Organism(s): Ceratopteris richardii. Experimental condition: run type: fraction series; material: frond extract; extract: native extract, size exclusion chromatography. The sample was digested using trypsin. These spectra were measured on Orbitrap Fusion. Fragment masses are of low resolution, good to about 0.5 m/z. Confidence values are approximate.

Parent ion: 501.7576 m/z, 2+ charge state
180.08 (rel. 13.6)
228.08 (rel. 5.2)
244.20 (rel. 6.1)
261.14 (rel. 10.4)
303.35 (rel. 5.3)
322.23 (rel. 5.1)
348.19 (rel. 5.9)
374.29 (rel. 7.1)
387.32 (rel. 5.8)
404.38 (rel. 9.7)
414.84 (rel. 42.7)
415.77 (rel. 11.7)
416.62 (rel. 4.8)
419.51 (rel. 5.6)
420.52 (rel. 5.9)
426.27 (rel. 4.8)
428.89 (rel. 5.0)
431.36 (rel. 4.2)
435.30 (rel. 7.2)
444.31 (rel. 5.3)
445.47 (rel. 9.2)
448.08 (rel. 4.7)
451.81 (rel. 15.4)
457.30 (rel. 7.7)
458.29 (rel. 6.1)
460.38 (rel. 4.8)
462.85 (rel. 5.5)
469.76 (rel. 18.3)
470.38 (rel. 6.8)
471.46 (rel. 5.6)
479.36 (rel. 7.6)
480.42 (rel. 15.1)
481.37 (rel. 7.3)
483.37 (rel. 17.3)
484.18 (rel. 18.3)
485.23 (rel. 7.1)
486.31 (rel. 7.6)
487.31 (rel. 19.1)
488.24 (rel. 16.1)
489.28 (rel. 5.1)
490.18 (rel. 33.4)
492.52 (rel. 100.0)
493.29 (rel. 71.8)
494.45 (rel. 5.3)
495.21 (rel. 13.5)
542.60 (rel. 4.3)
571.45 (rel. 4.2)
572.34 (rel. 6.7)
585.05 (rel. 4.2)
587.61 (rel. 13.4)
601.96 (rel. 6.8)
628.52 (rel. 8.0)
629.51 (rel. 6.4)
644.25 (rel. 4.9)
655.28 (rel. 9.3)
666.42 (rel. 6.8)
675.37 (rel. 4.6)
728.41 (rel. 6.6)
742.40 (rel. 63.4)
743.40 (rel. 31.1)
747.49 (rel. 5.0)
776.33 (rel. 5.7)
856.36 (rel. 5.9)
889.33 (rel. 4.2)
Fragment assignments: y2 = 322.23, y3 = 435.30, y5 = 655.28, y6 = 742.40, y7 = 889.33, y7 2+ = 445.47, b2 = 261.14, b3 = 348.19, b4-H2O = 387.32, prec-H2O 2+ = 492.52, y6 isotope = 743.40
Candidate: LM[+15.9949]SGYLFR (probable, 95%)
Mods: oxidation on M2; Share of listed intensity explained: 31%; Backbone bonds with an ion: 5 of 7; From protein: AB hydrolase-1 domain-containing protein (KP509_20G060200, A0A8T2SHV1); Species: Ceratopteris richardii; Neutral mass: 1001.501 Da; Residues whose order the peaks leave open: G4-Y5, F7-R8